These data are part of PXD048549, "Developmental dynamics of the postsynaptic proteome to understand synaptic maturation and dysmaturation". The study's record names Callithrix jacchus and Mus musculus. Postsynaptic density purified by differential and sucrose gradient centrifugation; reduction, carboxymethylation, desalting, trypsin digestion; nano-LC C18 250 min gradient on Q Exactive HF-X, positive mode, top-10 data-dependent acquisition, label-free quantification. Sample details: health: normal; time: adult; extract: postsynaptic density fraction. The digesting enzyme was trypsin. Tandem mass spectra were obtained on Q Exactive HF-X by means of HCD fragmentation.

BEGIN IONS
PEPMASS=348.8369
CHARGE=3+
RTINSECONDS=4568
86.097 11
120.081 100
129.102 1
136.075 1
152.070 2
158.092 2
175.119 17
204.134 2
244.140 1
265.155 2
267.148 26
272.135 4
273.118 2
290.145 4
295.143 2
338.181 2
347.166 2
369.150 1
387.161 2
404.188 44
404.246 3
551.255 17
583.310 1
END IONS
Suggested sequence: C[+58.0055]HTPPLYR
Probability: 90%
Calculated monoisotopic mass: 1043.4859 Da
Explained intensity: 13%
Neutral mass: 1043.489 Da
Order not shown by the fragments: C1-L6
Fragment assignments: 175.119 [y1], 86.097 [Imm-L/I], 338.181 [y2], 158.092 [y1-17], 136.075 [Imm-Y]